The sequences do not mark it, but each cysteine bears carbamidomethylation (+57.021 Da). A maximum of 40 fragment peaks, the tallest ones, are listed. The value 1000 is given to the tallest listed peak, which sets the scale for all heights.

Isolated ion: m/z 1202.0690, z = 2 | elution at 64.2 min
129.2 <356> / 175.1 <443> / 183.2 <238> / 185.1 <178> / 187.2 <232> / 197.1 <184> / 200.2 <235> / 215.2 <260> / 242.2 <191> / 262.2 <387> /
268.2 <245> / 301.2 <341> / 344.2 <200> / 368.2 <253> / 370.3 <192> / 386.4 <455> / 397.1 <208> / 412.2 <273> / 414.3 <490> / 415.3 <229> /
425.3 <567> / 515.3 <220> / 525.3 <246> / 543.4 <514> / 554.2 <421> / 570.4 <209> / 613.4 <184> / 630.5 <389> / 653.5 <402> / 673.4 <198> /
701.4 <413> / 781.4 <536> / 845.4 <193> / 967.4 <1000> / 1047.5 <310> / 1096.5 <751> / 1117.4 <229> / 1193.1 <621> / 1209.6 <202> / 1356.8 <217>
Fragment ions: 967.4 y8, 1096.5 y9, 1193.1 p-H2O++, 425.3 y3, 781.4 y6, 543.4 b5, 414.3 b4, 175.1 y1, 554.2 y4, 701.4 b7, 653.5 y5, 630.5 b6, 262.2 y2, 301.2 b3, 1047.5 b11, 525.3 b5-H2O, 183.2 b2-NH3, 200.2 b2, 515.3 a5 or b11-H2O++, 1356.8 y11, 397.1 b4-NH3, 1209.6 y10, 673.4 a7, 845.4 b9, 613.4 b6-NH3
Peptide: KATIESAGSSDFLEGEQVEYSR
Chance of being right: 99%
Mods: none
Monoisotopic mass: 2402.1238 Da
Precursor error: -0.1 ppm
Bonds covered: 17 of 21
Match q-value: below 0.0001
Neutral mass: 2402.123 Da
Order not shown by the fragments: K1-A2, G8-S9, S10-D11, G15-E16

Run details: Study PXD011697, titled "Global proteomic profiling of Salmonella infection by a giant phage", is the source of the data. The sample derives from Salmonella phage SPN3US. Sample details: material: cells; medium: M9CA medium with glucose. Proteolytic enzyme: trypsin. Note that the instrument was Orbitrap Fusion Lumos. MS2 resolution: low (0.5 m/z tolerance).